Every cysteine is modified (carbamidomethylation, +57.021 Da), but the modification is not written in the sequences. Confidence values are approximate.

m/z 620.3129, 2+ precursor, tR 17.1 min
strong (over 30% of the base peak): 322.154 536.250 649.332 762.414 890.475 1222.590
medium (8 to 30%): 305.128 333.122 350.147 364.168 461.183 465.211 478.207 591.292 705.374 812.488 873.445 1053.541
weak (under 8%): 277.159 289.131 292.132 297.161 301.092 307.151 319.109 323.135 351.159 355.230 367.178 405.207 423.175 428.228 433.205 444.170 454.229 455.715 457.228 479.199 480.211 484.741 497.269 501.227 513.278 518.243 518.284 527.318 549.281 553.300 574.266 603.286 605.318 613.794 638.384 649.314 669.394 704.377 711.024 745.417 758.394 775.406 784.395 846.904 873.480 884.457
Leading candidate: WYQLIATGCK (99%)
Calculated mass: 1238.6118 Da; Precursor mass error: -0.4 ppm; Explained intensity: 59%; Cleavages seen: 7 of 9; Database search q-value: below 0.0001; Protein match: Nucleoporin SEH1 (SEH1, P53011); Protein's organism: Saccharomyces cerevisiae
Interpreted peaks: 289.131 = y2-H2O, 319.109 = internal TGC, 322.154 = a2, 350.147 = b2, 355.230 = internal QLI, 364.168 = y3, 461.183 = b3-NH3, 465.211 = y4, 478.207 = b3, 518.243 = y5-H2O, 536.250 = y5, 574.266 = b4-NH3, 591.292 = b4, 649.332 = y6, 704.377 = b5, 758.394 = b6-NH3, 762.414 = y7, 775.406 = b6, 873.445 = y8-NH3, 890.475 = y8, 1053.541 = y9

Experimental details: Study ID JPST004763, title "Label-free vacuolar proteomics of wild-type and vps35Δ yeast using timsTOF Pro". Origin (species): Saccharomyces cerevisiae. Vacuoles were isolated from wild-type and vps35 deletion Saccharomyces cerevisiae grown to stationary phase and analysed by label-free proteomics. The aim was to identify retromer cargoes that accumulate in vacuoles when the retromer subunit Vps35 is missing. Sample conditions: strain: BY4741; material: isolated vacuoles; genotype: vps35 deletion; time: stationary phase. The proteins had been digested by trypsin. Measurements were performed with timsTOF Pro as the instrument.